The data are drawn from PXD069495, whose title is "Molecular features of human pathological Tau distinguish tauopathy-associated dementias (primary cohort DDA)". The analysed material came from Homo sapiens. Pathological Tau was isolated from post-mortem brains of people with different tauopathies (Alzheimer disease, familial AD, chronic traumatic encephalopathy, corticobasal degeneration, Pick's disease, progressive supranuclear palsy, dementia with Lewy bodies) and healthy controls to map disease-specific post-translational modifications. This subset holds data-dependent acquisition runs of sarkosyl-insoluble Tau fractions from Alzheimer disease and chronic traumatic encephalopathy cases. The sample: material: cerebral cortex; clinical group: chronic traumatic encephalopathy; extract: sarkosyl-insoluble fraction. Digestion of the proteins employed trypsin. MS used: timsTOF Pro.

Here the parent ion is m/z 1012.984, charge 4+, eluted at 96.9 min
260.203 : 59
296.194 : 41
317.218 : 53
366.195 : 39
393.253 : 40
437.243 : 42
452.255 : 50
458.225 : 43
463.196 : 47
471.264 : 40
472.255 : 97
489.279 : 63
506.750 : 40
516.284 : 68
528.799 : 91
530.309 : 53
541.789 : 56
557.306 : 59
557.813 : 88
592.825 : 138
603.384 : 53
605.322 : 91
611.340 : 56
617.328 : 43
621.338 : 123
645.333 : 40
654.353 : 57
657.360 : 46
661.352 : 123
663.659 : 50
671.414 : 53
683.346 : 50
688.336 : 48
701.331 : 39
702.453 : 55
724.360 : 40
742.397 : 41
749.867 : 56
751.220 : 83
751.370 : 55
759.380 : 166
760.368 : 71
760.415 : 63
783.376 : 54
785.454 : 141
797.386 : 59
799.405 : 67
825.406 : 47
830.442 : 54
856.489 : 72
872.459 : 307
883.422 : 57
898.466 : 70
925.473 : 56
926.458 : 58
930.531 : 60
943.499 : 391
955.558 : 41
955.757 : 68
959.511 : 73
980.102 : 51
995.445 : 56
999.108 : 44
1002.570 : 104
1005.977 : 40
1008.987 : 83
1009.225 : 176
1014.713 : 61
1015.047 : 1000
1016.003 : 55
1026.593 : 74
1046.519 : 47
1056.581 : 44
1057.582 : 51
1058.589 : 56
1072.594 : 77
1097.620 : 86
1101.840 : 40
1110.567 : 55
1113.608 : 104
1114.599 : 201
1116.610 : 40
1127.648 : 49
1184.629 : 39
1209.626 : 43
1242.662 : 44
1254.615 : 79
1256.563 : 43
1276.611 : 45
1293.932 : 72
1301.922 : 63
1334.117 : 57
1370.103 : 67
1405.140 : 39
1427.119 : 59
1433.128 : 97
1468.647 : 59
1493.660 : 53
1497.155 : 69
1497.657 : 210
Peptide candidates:
- VGDQELPDQDEMDLSDWLVTPQESHKLRKPENGSR	low
Neutral mass: 4047.907 Da
Interpreted peaks: 472.26 (y8++), 528.80 (y9++), 760.42 (y13-H2O++), 925.47 (y8-H2O+), 926.46 (y8-NH3+), 943.50 (y8+), 1056.58 (y9+), 1057.58 (y9+ M+1), 1058.59 (y9+ M+2), 1433.13 (b25++), 1497.16 (b26++), 1497.66 (b26++ M+1)